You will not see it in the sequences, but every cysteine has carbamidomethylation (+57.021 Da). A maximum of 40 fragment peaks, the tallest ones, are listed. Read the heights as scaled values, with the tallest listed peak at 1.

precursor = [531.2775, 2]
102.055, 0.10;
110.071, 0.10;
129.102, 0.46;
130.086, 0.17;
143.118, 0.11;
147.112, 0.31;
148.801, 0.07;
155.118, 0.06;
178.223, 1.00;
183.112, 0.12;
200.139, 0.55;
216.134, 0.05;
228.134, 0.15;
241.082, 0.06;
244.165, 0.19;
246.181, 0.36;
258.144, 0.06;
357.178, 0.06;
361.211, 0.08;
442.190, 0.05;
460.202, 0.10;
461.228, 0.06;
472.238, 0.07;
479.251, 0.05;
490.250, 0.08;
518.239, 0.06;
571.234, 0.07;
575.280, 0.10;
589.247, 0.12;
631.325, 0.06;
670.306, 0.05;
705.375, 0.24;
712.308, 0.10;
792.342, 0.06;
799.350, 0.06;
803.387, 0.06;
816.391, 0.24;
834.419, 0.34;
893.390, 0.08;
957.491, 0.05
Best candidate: NLESKEDVK
Chance of being right: 0.99
PTMs: none; Chemical formula: C44H76N12O18; Calculated monoisotopic mass: 1060.5401 Da; Precursor mass error: +0.4 ppm; Cleavages seen: 6 of 8; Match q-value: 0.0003; Measured neutral mass: 1060.540 Da
Annotation:
102.055, 0.10 imm(E);
110.071, 0.10 n/a;
129.102, 0.46 y1-H2O;
130.086, 0.17 y1-NH3;
143.118, 0.11 n/a;
147.112, 0.31 y1;
148.801, 0.07 n/a;
155.118, 0.06 n/a;
178.223, 1.00 n/a;
183.112, 0.12 n/a;
200.139, 0.55 a2;
216.134, 0.05 internal SK;
228.134, 0.15 b2;
241.082, 0.06 n/a;
244.165, 0.19 n/a;
246.181, 0.36 y2;
258.144, 0.06 internal KE;
357.178, 0.06 b3;
361.211, 0.08 y3;
442.190, 0.05 n/a;
460.202, 0.10 internal SKED;
461.228, 0.06 n/a;
472.238, 0.07 y4-H2O;
479.251, 0.05 n/a;
490.250, 0.08 y4;
518.239, 0.06 n/a;
571.234, 0.07 n/a;
575.280, 0.10 n/a;
589.247, 0.12 n/a;
631.325, 0.06 n/a;
670.306, 0.05 n/a;
705.375, 0.24 y6;
712.308, 0.10 n/a;
792.342, 0.06 n/a;
799.350, 0.06 b7-NH3;
803.387, 0.06 n/a;
816.391, 0.24 n/a;
834.419, 0.34 y7;
893.390, 0.08 n/a;
957.491, 0.05 n/a

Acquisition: Sample source (organism): Arabidopsis thaliana. Experimental condition: strain: Col-0; method: IP-MS, 140 min gradient, Orbitrap. Digested with trypsin. Precursor fragmentation: HCD.